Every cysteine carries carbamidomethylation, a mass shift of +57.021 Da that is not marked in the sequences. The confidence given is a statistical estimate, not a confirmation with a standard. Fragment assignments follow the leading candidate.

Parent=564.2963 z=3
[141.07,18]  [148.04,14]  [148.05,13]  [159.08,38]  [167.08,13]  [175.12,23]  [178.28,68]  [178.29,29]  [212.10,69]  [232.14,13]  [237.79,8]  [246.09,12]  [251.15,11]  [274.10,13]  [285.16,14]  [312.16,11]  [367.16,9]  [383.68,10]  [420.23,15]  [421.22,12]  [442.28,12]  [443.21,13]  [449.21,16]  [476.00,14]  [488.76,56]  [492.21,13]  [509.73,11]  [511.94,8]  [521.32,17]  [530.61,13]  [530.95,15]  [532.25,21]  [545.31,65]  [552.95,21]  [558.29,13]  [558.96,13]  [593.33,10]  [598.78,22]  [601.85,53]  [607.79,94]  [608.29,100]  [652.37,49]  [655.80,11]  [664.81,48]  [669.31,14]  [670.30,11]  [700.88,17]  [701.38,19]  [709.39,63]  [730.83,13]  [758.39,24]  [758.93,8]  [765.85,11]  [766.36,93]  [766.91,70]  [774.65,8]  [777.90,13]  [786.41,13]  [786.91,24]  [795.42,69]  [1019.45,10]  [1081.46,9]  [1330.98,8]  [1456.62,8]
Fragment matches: 175.12 (y1), 420.23 (y7++), 488.76 (y8++), 545.31 (y9++), 601.85 (y10++), 652.37 (y11++), 709.39 (y12++), 766.91 (y13++), 795.42 (y14++), 530.61 (y14+++), 159.08 (b2), 274.10 (b3), 593.33 (y10-NH3++), 700.88 (y12-NH3++), 758.39 (y13-NH3++), 786.41 (y14-H2O++), 786.91 (y14-NH3++), 141.07 (b2-H2O), 558.29 (precursor-H2O+++), 285.16 (internal GIN), 530.95 (y14+++ 13C)
First choice: TGDNTLIHSHGINRR
Reliability: 0.99
Precursor mass error: +0.7 ppm | Matched intensity: 41% | Cleavages seen: 9 of 14 | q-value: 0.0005 | Protein match: Hydrogenase-2 small chain (hybO, P69743) | Location: 2-16 | Measured neutral mass: 1689.867 Da

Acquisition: Species sampled: Escherichia coli. The peptides result from digestion with trypsin. Instrument of acquisition: Orbitrap Fusion Lumos.